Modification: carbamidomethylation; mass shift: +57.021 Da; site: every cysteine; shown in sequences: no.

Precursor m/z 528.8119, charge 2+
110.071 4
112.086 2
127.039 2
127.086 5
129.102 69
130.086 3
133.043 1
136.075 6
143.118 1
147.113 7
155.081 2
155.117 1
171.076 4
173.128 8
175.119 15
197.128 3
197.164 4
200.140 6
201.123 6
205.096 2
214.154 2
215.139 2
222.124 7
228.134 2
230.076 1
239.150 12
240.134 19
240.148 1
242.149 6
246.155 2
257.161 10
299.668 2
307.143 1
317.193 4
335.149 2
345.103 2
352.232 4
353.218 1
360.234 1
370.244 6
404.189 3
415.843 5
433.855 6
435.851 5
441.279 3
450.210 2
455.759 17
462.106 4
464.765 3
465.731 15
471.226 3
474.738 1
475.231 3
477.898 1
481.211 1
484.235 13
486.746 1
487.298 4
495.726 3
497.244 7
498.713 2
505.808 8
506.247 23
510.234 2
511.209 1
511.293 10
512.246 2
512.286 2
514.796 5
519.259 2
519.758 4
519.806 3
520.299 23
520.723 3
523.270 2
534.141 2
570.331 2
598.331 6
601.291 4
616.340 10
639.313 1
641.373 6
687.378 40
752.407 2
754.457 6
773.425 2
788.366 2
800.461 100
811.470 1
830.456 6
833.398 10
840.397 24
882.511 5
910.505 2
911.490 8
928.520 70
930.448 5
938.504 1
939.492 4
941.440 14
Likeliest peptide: KQLAQEIAR
Conf.: 75%
Not ruled out: nothing close
Precursor neutral mass: 1055.609 Da
Peak assignments: y1 at 175.119 | y2 at 246.155 | y5 at 616.340 | y6 at 687.378 | y7 at 800.461 | y8 at 928.520 | y8²⁺ at 464.765 | b2 at 257.161 | b3 at 370.244 | b4 at 441.279 | b7 at 811.470 | b8 at 882.511 | y5-H2O at 598.331 | y5-H2O²⁺ at 299.668 | y8-H2O at 910.505 | y8-NH3 at 911.490 | y8-H2O²⁺ at 455.759 | b2-H2O at 239.150 | b2-NH3 at 240.134 | b3-H2O at 352.232 | b3-NH3 at 353.218 | prec-H2O²⁺ at 519.806 | prec-NH3²⁺ at 520.299 | int QL-CO at 214.154 | int QL at 242.149 | immonium R-NH3 at 112.086

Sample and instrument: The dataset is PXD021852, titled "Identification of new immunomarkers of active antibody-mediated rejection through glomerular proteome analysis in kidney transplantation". The analysed material came from Homo sapiens. Sample conditions: material: laser-microdissected glomeruli from FFPE kidney allograft biopsy. The peptides come from proteins digested with trypsin. The peptides were measured on Orbitrap Fusion Lumos.